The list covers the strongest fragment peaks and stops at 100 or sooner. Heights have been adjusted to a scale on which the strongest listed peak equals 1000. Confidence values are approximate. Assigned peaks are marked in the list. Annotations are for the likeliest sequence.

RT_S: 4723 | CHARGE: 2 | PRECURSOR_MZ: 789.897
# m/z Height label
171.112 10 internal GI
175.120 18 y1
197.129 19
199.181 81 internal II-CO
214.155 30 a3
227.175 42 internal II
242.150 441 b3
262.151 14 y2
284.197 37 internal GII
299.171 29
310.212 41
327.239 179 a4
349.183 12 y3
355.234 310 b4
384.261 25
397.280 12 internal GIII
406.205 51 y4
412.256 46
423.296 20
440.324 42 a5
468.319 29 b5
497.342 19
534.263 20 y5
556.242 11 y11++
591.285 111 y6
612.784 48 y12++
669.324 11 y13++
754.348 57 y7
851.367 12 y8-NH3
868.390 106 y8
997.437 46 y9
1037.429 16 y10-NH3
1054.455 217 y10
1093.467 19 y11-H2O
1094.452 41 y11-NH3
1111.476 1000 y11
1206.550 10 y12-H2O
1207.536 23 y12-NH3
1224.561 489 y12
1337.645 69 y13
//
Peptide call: AGIIIGGENYGQGSSR (prob. 0.99)
Molecular formula: C66H107N21O24
Explained intensity: 95%
Bond coverage: 13 of 15
Protein's organism: Aquifex aeolicus
Residues the ladder does not order: A1-I3

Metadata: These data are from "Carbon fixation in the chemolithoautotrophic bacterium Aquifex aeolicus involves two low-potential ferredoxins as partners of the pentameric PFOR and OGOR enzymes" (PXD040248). The analysed material came from Aquifex aeolicus. Sample conditions: strain: VF5; material: cells; medium: SME mineral medium with H2/CO2 and thiosulfate; time: late exponential phase; extract: soluble fraction. Enzymatic digestion was performed using trypsin. Fragmentation by HCD; spectra measured on Q Exactive.